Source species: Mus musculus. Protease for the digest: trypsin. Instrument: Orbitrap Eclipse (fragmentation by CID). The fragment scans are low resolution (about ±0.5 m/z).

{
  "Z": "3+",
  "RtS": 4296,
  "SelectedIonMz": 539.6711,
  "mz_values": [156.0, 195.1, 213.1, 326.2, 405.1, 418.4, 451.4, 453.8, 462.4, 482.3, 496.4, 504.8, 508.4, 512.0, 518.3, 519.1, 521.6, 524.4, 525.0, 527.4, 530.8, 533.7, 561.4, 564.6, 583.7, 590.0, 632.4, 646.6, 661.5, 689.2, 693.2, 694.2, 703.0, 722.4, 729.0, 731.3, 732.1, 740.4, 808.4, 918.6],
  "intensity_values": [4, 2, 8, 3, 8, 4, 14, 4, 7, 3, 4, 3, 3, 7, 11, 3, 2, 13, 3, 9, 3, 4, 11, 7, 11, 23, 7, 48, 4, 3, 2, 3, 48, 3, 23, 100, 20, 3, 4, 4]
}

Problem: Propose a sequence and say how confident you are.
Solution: [TMTpro]-K[TMTpro]GEVVGLLGH
ID confidence: firm, 99%

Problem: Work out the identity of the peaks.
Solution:
156.0 y1
213.1 y2
326.2 y3
496.4 y5
462.4 b3(2+)
512.0 b4(2+)
561.4 b5(2+)
590.0 b6(2+)
646.6 b7(2+)
703.0 b8(2+)
731.3 b9(2+)
195.1 y2-18

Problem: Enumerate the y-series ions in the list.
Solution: y1, y2, y3 and y5.

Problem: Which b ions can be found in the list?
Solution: b3, b4, b5, b6, b7, b8 and b9.